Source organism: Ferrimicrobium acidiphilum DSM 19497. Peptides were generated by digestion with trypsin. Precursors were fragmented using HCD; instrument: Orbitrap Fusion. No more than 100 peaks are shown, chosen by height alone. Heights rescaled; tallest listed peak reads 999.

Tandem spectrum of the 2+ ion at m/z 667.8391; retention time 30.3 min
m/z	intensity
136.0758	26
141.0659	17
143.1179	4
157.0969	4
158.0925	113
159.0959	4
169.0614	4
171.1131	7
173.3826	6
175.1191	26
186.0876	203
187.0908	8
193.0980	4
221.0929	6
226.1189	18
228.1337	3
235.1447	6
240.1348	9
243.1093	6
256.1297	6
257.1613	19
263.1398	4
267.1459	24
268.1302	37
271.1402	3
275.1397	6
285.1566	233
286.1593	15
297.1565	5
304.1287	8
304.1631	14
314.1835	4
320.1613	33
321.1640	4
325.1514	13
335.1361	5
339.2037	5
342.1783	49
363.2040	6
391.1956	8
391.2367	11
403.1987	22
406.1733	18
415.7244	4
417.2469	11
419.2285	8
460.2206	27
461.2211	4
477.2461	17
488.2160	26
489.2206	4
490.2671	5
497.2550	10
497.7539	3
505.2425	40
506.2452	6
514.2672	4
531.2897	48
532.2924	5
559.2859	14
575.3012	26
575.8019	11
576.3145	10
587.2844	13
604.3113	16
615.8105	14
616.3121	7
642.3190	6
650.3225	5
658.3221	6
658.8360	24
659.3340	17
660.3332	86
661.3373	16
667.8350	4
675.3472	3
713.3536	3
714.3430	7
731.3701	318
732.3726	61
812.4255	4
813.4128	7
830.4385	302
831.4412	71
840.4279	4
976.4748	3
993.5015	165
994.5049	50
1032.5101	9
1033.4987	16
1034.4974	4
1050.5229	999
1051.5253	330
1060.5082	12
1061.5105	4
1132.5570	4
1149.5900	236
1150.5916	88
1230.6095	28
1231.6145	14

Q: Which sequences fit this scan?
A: NAVGYVAENLER [high]

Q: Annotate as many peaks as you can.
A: imm. Y at 136.0758 | int AV-CO at 143.1179 | int VG at 157.0969 | a2 at 158.0925 | a2 13C at 159.0959 | b2-NH3 at 169.0614 | int AV at 171.1131 | y1 at 175.1191 | b2 at 186.0876 | b2 13C at 187.0908 | int GY-CO at 193.0980 | int GY at 221.0929 | int NL at 228.1337 | int YV-CO at 235.1447 | a3 at 257.1613 | int YV at 263.1398 | b3-H2O at 267.1459 | b3-NH3 at 268.1302 | b3 at 285.1566 | b3 13C at 286.1593 | y2 at 304.1631 | a4 at 314.1835 | int VGY at 320.1613 | int VGY 13C at 321.1640 | b4-NH3 at 325.1514 | b4 at 342.1783 | int AVGY at 391.1956 | y7 2+ at 415.7244 | y3 at 417.2469 | int VGYV at 419.2285 | a5 at 477.2461 | b5-NH3 at 488.2160 | b5-NH3 13C at 489.2206 | y8 2+ at 497.2550 | y8 2+ 13C at 497.7539 | b5 at 505.2425 | b5 13C at 506.2452 | y4-NH3 at 514.2672 | y4 at 531.2897 | y4 13C at 532.2924 | y10 2+ at 575.3012 | y10 2+ 13C at 575.8019 | a6 at 576.3145 | b6-NH3 at 587.2844 | b6 at 604.3113 | y5-H2O at 642.3190 | b7-NH3 at 658.3221 | precursor-H2O 2+ at 658.8360 | precursor-H2O 2+ 13C at 659.3340 | y5 at 660.3332 | y5 13C at 661.3373 | b7 at 675.3472 | y6-H2O at 713.3536 | y6-NH3 at 714.3430 | y6 at 731.3701 | y6 13C at 732.3726 | y7-H2O at 812.4255 | y7-NH3 at 813.4128 | y7 at 830.4385 | y7 13C at 831.4412 | y8-NH3 at 976.4748 | y8 at 993.5015 | y8 13C at 994.5049 | y9-H2O at 1032.5101 | y9-NH3 at 1033.4987 | y9-NH3 13C at 1034.4974 | y9 at 1050.5229 | y9 13C at 1051.5253 | y10-NH3 at 1132.5570 | y10 at 1149.5900 | y10 13C at 1150.5916

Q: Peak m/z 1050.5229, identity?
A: The ion observed at m/z 1050.5229 is y9. It represents the last 9 residues (GYVAENLER), charge 1+.

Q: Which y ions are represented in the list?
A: y1, y2, y3, y4, y5, y6, y7, y8, y9 and y10.

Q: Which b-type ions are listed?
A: b2, b3, b4, b5, b6 and b7.